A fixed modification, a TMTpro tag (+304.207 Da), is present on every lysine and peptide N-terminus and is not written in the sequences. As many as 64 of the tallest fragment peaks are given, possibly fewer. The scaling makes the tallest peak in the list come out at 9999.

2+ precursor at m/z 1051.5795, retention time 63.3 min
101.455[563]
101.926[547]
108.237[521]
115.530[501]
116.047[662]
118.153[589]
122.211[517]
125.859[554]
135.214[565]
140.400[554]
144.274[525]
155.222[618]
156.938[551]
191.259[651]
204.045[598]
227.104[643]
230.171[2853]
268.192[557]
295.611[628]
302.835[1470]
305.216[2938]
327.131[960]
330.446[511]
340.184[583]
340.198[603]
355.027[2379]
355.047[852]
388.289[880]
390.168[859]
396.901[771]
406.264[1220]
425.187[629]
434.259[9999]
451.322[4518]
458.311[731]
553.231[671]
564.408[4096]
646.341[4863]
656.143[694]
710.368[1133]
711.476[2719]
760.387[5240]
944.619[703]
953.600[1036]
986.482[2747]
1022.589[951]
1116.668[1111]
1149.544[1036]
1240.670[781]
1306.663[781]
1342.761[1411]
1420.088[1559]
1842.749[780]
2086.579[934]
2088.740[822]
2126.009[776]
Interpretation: EPDNPEYLEFLK
Probability: 0.99
Mass error: +10.3 ppm | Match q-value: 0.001
Annotation:
451.322 → y1 +K
564.408 → y2 +L
711.476 → y3 +F
953.600 → y5 +LE
1116.668 → y6 +Y
1342.761 → y8 +PE
434.259 → b1 +E
646.341 → b3 +PD
760.387 → b4 +N
986.482 → b6 +PE
1149.544 → b7 +Y
406.264 → a1
227.104 → internal-PE
327.131 → internal-PDN
390.168 → internal-PEY
553.231 → internal-PDNPE
305.216 → whole tag

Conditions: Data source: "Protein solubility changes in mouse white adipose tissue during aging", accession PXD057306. Sample source (organism): Mus musculus. Tissue fractions run on short SDS gels, in-gel trypsin digestion, 18-plex TMT labeling, pooling, basic pH reverse phase fractionation; nano C18 90 min gradient, Q Exactive HF data-dependent HCD MS/MS. Experimental condition: run type: fraction series; material: white adipose tissue; fraction: basic pH reverse phase fraction 26. Digestion protease: trypsin. Instrument: Q Exactive HF (fragmentation by HCD).